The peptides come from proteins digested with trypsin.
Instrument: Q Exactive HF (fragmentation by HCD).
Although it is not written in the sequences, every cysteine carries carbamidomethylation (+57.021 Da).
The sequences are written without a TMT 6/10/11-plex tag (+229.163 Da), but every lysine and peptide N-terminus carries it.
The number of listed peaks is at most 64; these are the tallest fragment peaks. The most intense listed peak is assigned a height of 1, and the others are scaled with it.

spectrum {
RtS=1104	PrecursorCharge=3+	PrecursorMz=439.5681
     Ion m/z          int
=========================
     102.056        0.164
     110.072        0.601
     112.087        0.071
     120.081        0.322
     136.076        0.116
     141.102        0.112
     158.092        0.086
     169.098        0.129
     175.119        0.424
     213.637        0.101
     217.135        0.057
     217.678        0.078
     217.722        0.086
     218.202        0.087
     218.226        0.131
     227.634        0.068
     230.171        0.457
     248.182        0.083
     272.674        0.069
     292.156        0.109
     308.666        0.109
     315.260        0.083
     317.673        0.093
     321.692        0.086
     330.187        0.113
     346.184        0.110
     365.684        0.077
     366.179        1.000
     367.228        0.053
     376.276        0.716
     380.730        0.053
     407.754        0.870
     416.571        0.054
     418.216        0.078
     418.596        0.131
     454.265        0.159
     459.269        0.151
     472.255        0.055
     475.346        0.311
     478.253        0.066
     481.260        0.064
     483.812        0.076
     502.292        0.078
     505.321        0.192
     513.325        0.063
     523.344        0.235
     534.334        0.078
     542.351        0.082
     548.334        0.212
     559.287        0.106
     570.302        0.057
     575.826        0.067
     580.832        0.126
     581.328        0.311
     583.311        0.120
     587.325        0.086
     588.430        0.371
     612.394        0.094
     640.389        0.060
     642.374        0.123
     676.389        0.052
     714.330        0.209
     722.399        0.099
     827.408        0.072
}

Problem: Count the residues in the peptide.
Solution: Length: 9 residues.

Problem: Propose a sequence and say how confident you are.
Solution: SHEFQLGNR
Match probability: 99%
Could also be: -

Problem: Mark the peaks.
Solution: 175.119 is y1 | 346.184 is y3 | 459.269 is y4 | 587.325 is y5 | 454.265 is b2 | 227.634 is b2^2 | 292.156 is b3^2 | 158.092 is y1-NH3 | 570.302 is y5-NH3 | 102.056 is imm(E) | 110.072 is imm(H) | 112.087 is imm(R-NH3) | 120.081 is imm(F) | 230.171 is whole tag